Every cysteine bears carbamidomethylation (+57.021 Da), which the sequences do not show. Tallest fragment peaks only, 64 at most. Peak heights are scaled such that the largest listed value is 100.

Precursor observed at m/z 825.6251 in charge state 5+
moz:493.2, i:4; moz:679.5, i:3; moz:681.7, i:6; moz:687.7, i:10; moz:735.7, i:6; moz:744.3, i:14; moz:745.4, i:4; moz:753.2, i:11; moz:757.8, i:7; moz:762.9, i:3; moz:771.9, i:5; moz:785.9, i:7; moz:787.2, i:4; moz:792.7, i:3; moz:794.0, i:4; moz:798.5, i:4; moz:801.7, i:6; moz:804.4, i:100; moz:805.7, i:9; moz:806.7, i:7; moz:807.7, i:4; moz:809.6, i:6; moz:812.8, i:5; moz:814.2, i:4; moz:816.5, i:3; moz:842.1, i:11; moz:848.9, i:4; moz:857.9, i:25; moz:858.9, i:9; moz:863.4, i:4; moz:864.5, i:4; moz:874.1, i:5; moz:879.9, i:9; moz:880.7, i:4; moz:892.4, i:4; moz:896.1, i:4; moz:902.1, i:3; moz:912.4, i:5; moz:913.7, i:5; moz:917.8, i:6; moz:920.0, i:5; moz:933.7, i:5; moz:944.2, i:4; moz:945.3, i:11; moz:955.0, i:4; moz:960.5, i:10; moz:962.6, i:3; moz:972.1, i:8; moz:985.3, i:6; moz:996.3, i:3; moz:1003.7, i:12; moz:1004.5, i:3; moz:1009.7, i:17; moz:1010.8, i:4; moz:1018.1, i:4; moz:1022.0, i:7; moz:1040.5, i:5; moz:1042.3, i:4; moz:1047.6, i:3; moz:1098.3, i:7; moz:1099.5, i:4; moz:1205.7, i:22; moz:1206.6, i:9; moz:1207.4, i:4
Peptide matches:
1. HLEGM[Oxidation]SDQAIM[Oxidation]ELNLPTGIPIVYELDQNLKPTKPMR | good
Monoisotopic mass: 4123.0792 Da
Explained intensity: 48%
Bond coverage: 6 of 35
Residues the ladder does not order: H1-I10, P16-R36
Matched peaks: y21^2 = 1205.7, y21^3 = 804.4, y22^3 = 842.1, y23^3 = 879.9, y25^3 = 960.5, y26^3 = 1009.7, b10 = 1098.3, b12^2 = 687.7, b13^2 = 744.3, b15^2 = 857.9, y26-H2O^3 or y26-NH3^3 = 1003.7, b10 iso1 = 1099.5

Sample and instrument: The proteins had been digested by trypsin. Fragmentation method: CID. Fragments were measured at unit resolution, so match them within 0.5 m/z.